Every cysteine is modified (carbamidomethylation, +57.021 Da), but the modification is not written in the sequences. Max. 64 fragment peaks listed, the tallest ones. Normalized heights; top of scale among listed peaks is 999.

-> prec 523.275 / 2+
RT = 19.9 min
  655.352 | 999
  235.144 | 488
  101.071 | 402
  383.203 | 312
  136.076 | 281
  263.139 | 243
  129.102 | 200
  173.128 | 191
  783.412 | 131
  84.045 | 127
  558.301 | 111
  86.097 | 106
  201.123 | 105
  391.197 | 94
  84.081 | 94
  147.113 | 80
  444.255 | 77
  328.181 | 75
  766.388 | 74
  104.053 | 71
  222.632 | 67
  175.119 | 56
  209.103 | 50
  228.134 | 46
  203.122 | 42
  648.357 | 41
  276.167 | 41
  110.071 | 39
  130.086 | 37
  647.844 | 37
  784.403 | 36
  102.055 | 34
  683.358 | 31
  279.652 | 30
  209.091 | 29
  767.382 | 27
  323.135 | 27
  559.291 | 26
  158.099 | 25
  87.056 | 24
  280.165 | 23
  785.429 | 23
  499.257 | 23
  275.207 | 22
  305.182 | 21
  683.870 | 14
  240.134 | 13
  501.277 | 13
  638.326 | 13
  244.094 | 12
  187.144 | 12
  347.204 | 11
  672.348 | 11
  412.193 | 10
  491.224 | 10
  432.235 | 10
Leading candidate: YVQPGGPATR
Estimated confidence: confident
Modified residues: none
Elemental formula: C46H72N14O14
Monoisotopic mass: 1044.5352 Da
Share of listed intensity explained: 69%
Protein match: Serpin domain-containing protein (A0A7M7H4H3)
Species: Nasonia vitripennis
Fragment matches:
175.119	y1
276.167	y2
347.204	y3
444.255	y4
501.277	y5
558.301	y6
279.652	y6++
655.352	y7
328.181	y7++
783.412	y8
263.139	b2
391.197	b3
638.326	y7-NH3
766.388	y8-NH3
383.203	y8-H2O++
235.144	a2
228.134	internal VQ
84.045	imm Q-NH3
101.071	imm Q
136.076	imm Y

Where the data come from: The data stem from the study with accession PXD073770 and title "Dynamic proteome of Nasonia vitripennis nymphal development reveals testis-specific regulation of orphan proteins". Species of origin: Nasonia vitripennis. The protease here was trypsin. The instrument was Q Exactive HF.